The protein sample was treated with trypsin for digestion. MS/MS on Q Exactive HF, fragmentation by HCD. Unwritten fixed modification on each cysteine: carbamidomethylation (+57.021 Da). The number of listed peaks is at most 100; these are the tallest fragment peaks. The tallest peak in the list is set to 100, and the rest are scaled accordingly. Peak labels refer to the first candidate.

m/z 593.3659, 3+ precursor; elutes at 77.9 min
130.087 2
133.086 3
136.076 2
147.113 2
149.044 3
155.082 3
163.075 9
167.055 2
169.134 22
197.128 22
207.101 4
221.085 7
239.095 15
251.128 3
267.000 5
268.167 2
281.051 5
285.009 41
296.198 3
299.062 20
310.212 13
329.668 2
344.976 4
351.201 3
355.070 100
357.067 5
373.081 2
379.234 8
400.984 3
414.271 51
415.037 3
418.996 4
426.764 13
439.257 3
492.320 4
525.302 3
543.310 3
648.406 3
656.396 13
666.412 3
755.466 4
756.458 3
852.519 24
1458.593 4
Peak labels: 130.09 = y(1)-NH3, 147.11 = y(1), 268.17 = int(PGL), 296.20 = int(VPV), 310.21 = int(PVI), 414.27 = y(4), 426.76 = y(8)^2, 439.26 = int(PVIE), 525.30 = y(5)-H2O, 543.31 = y(5), 648.41 = b(7)-H2O, 656.40 = y(6), 666.41 = b(7), 755.47 = y(7), 852.52 = y(8)
Proposed sequence: LGVPVISLFPVIEPGLK (confidence 0.90)
PTMs: none | Chemical formula: C87H144N18O21 | Calculated monoisotopic mass: 1777.0753 Da | Precursor mass error: +0.3 ppm | Intensity explained: 31% | Backbone bonds with an ion: 7 of 16 | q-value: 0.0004 | Order not shown by the fragments: L1-S7, L8-F9, P14-L16